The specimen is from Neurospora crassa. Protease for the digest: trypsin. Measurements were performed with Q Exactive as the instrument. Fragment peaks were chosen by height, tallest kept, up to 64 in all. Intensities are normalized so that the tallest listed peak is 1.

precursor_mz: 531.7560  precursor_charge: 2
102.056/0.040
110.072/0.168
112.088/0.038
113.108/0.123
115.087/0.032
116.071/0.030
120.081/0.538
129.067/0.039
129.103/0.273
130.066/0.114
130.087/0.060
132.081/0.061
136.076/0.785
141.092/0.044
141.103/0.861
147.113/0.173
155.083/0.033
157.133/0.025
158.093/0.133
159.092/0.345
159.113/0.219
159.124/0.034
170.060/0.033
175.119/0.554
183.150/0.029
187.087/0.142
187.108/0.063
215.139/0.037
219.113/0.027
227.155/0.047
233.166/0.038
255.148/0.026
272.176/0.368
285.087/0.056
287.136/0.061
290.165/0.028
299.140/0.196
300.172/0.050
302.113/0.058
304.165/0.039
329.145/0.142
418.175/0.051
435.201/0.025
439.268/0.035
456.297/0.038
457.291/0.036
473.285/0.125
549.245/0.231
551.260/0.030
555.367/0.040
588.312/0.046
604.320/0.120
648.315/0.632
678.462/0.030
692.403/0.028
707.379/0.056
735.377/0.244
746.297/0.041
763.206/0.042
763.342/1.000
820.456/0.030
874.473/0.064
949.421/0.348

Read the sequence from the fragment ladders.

The precursor ion at m/z 531.7560 carries charge 2+, so its neutral mass is 1061.497 Da.

y ladder, starting at 19.018 for water plus a proton, read from the C-terminus:
y1 175.119: +156.101 = R
y2 304.165: +129.046 = E
y3 435.201: +131.036 = M
y4 549.245: +114.044 = N
y5 648.315: +99.070 = V
y6 763.342: +115.027 = D
y7 949.421: +186.079 = W
Subtracting the last y ion from MH+: 113.08 = L/I

Peptide matched to the spectrum: IWDVNMER, computed mass 1061.496 Da. The mass differences alone cannot distinguish L from I.

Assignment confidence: 99%
Annotation: 763.342 = y6, 648.315 = y5, 175.119 = y1, 272.176 = a2, 949.421 = y7, 159.092 = imm W, 549.245 = y4, 329.145 = internal-DVN, 158.093 = y1-NH3, 287.136 = y2-NH3, 302.113 = internal-WD, 418.175 = y3-NH3, 300.172 = b2, 102.056 = imm E, 304.165 = y2, 112.088 = imm R-NH3, 435.201 = y3